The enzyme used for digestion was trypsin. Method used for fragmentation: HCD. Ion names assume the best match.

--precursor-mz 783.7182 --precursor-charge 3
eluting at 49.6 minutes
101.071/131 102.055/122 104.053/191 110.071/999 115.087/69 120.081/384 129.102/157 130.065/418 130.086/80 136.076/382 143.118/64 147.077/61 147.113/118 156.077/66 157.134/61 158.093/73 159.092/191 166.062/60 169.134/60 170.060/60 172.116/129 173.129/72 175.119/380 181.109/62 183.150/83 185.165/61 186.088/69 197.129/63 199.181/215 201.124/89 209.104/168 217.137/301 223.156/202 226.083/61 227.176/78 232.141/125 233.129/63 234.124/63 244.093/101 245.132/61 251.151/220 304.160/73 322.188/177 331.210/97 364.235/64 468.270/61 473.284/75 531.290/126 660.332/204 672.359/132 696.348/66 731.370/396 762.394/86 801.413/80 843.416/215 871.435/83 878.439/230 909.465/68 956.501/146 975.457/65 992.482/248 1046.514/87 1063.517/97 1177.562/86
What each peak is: imm(Q) (101.071), imm(E) (102.055), imm(H) (110.071), imm(F) (120.081), imm(Y) (136.076), a2 (157.134), y1-NH3 (158.093), LS-CO internal (173.129), y1 (175.119), NA internal (186.088), LS internal (201.124), IH-CO internal (223.156), EN-H2O internal (226.083), EN internal (244.093), IH internal (251.151), y2 (304.160), b3 (322.188), y4 (531.290), y5 (660.332), b7 (696.348), y6 (731.370), b8 (843.416), y7 (878.439), b9 (956.501), y8-NH3 (975.457), y8 (992.482), y9 (1063.517), y10 (1177.562)
Putative peptide: AIHPGYGFLSENANFAEQVER [99%]
Backbone bonds with an ion: 13 of 20; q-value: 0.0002; Observed mass: 2348.133 Da; Order taken from the database: A1-H3, P4-G7, S10-E11, Q18-V19